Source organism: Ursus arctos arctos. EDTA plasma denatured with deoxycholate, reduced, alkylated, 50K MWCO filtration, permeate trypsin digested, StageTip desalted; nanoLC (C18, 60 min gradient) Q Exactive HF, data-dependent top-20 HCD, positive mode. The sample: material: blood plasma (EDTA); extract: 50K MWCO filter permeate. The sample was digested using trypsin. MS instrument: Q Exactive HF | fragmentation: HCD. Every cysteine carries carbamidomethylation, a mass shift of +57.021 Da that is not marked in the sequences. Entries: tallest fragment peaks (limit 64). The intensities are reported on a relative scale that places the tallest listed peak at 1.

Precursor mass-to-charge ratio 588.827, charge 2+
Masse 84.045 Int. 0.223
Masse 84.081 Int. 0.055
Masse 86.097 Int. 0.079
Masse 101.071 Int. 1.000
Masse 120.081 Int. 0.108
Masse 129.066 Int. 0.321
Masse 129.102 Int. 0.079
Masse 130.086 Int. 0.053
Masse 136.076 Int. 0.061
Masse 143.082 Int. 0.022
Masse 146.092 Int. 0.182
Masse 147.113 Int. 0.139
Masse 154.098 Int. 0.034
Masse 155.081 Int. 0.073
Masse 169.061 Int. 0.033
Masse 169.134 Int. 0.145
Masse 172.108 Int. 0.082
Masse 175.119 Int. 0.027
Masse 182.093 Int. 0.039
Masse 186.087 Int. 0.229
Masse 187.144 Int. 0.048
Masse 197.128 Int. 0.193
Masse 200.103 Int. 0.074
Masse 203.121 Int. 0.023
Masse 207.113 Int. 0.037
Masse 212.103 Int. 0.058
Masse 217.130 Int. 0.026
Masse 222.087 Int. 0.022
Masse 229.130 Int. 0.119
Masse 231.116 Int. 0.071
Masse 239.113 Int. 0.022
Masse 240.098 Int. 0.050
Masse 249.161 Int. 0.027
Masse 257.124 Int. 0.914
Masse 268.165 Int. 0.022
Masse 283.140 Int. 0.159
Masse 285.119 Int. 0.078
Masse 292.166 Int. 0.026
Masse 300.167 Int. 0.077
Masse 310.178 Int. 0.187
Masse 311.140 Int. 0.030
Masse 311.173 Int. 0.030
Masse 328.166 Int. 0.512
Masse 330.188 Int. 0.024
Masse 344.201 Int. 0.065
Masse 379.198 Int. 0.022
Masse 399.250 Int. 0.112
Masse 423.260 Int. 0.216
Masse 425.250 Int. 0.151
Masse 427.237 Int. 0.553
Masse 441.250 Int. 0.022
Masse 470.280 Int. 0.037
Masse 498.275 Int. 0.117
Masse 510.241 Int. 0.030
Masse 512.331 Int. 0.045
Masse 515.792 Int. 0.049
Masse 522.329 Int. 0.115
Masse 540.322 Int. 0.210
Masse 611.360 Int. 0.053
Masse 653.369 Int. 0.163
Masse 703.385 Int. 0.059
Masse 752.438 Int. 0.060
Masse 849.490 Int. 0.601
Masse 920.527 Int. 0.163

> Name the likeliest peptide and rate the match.
1. AGQAPVMVIYK (confidence 0.99)

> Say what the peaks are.
  84.045 imm. Q-NH3
  84.081 imm. K-NH3
  86.097 imm. L/I
  101.071 a2
  129.066 b2
  129.102 y1-H2O
  130.086 y1-NH3
  136.076 imm. Y
  147.113 y1
  169.134 internal PV-CO
  172.108 internal QA-CO
  186.087 internal GQ
  197.128 internal PV
  200.103 internal QA
  203.121 internal VM-CO
  229.130 a3
  231.116 internal VM
  239.113 b3-H2O
  240.098 b3-NH3
  257.124 b3
  268.165 internal APV
  292.166 y2-H2O
  310.178 y2
  328.166 internal PVM
  344.201 internal MVI
  423.260 y3
  425.250 y7++
  427.237 internal PVMV
  522.329 y4
  540.322 internal PVMVI
  653.369 y5
  703.385 internal PVMVIY
  752.438 y6
  849.490 y7
  920.527 y8